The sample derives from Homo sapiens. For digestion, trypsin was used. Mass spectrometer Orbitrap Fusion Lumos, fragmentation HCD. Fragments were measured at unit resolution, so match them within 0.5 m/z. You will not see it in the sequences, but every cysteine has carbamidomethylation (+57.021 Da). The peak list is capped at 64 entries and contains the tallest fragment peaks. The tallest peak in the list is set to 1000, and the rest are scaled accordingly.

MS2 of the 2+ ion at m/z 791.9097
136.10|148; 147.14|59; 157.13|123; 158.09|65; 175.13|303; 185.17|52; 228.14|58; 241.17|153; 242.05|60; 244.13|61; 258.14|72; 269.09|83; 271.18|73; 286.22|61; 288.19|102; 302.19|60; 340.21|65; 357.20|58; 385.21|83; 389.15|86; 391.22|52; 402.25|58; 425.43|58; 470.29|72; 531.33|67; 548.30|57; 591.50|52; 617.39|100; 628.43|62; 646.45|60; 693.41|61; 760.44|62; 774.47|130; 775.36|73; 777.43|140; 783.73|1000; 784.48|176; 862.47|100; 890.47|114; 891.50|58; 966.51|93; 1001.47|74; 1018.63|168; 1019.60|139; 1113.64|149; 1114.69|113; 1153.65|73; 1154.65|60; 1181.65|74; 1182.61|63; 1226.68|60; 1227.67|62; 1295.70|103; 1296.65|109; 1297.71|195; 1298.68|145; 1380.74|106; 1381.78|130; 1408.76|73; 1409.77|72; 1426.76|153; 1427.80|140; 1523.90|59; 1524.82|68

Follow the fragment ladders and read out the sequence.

Precursor neutral mass is 1581.805 Da (m/z 791.9097, charge state 2+).

y ladder (C-terminus first), start = water + proton (19.018):
y1 175.13: +156.11 = R
y2 288.19: +113.06 = L/I
y3 402.25: +114.06 = N
y5 693.41: +291.16 = a gap (could be C(+57.02) + M, or K/Q + Y, in either order)
y7 966.51: +273.10 = a gap (could be C(+57.02) + L/I, or S + W, in either order)
y8 1113.64: +147.13 = F
y9 1226.68: +113.04 = L/I
y10 1297.71: +71.03 = A
y11 1426.76: +129.05 = E
Last y ion to whole peptide (MH+): 156.05 = R

Start at 1.007 (a proton) and follow the b series from the N-terminus:
b2 286.22: +285.21 = a gap (could be E + R, or V + W, in either order)
b3 357.20: +70.98 = A
b4 470.29: +113.09 = L/I
b5 617.39: +147.10 = F
b6 777.43: +160.04 = C(+57.02)
b7 890.47: +113.04 = L/I
b8 1018.63: +128.16 = K/Q
b9 1181.65: +163.02 = Y
b10 1295.70: +114.05 = N
From the final b ion to the full peptide (MH+, water subtracted): 269.10 = a gap (could be L/I + R, in either order)

The spectrum is assigned to REAIFCIQYNIR, calculated mass 1581.809 Da. The steps do not tell L from I or K from Q, so the letters chosen there are not shown by the ladders.

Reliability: 99%
Fragment assignments: 136.10 Y immonium; 157.13 y(1)-H2O; 175.13 y(1); 258.14 a(2); 269.09 b(2)-NH3; 271.18 y(2)-NH3; 286.22 b(2); 288.19 y(2); 340.21 b(3)-NH3; 357.20 b(3); 385.21 y(3)-NH3; 389.15 b(6)^2; 402.25 y(3); 470.29 b(4); 548.30 y(4)-NH3; 617.39 b(5); 693.41 y(5); 760.44 b(6)-NH3; 777.43 b(6); 862.47 a(7); 890.47 b(7); 891.50 b(7) iso1; 966.51 y(7); 1001.47 b(8)-NH3; 1018.63 b(8); 1019.60 b(8) iso1; 1113.64 y(8); 1114.69 y(8) iso1; 1153.65 a(9); 1181.65 b(9); 1182.61 b(9) iso1; 1226.68 y(9); 1295.70 b(10); 1297.71 y(10); 1298.68 y(10) iso1; 1380.74 a(11); 1426.76 y(11); 1427.80 y(11) iso1